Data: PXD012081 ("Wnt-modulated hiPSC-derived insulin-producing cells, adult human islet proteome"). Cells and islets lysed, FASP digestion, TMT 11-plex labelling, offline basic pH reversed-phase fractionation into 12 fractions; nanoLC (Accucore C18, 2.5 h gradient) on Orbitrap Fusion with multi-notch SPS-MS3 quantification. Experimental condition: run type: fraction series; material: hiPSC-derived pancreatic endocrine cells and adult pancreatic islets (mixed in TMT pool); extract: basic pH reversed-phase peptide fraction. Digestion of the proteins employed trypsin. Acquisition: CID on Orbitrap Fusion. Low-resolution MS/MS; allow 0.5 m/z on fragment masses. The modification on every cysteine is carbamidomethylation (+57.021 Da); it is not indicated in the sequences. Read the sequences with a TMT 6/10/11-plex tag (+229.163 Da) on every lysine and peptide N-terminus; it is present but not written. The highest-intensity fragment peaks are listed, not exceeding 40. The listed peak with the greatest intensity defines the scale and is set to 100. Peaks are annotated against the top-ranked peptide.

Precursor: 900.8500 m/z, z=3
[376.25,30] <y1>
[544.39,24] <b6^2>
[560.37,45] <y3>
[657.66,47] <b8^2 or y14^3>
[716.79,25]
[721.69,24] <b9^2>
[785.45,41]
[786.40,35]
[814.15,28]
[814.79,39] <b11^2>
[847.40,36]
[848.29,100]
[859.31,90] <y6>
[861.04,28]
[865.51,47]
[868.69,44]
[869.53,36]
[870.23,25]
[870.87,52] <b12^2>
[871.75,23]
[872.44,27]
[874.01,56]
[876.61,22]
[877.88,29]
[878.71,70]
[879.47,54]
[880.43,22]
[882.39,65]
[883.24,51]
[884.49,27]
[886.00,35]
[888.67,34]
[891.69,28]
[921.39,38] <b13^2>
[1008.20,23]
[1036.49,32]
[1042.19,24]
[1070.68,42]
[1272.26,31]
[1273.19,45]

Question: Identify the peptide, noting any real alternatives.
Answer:
  VQVSSKPEQEGITPSDLAK [99%]